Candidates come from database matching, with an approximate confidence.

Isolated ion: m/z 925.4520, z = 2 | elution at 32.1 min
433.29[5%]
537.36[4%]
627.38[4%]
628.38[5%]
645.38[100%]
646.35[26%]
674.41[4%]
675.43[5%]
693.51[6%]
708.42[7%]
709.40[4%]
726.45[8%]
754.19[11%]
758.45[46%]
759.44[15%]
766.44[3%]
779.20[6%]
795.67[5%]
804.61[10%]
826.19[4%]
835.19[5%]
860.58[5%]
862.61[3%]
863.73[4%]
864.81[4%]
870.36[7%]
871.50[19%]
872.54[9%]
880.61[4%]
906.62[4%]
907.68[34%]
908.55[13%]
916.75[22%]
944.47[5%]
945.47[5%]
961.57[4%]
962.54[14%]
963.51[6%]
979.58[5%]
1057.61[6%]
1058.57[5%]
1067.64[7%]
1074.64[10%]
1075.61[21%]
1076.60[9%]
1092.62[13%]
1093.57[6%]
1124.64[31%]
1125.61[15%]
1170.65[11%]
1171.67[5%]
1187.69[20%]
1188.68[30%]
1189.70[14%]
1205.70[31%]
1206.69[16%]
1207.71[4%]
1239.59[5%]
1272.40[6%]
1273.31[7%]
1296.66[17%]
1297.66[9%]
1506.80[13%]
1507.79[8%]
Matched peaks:
| m/z | ion |
|---|---|
| 645.38 | y5 |
| 758.45 | y6 |
| 1205.70 | b12 |
| 1124.64 | y10 |
| 1188.68 | b12-NH3 |
| 646.35 | y5 isotope |
| 916.75 | parent-H2O^2 |
| 1075.61 | b11-NH3 |
| 1187.69 | b12-H2O |
| 871.50 | y7 |
| 1296.66 | y12 |
| 1206.69 | b12 isotope |
| 1125.61 | y10 isotope |
| 759.44 | y6 isotope |
| 962.54 | b10-NH3 |
| 1189.70 | b12-NH3 isotope |
| 1092.62 | b11 |
| 1506.80 | y14 |
| 754.19 | y14^2 |
| 1074.64 | b11-H2O |
| 804.61 | y15^2 |
| 872.54 | y7 isotope |
| 1076.60 | b11-NH3 isotope |
| 1297.66 | y12 isotope |
| 1507.79 | y14 isotope |
| 726.45 | b7 |
| 1067.64 | y9 |
| 708.42 | b7-H2O |
| 1093.57 | b11 isotope |
| 963.51 | b10-NH3 isotope |
| 433.29 | y3 |
| 628.38 | y5-NH3 |
| 979.58 | b10 |
| 1239.59 | y11 |
| 537.36 | b5-NH3 |
| 627.38 | y5-H2O |
| 880.61 | b9 |
| 961.57 | b10-H2O |
| 766.44 | b8-NH3 |
First choice: QNTPIGDGPVLLPDNHY, probability 99%
Modifications: none | Chemical formula: C82H124N22O27 | Mass error: -6.0 ppm | Explained intensity: 78% | Specificity: one end was not made by the enzyme | Stretches of unproven order: Q1-N2, P4-I5, P13-D14, N15-Y17

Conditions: Sample origin: Homo sapiens. The sample was digested using chymotrypsin. Peptides were fragmented with CID and the spectra were recorded on Orbitrap Fusion Lumos. Low-resolution MS/MS; allow 0.5 m/z on fragment masses.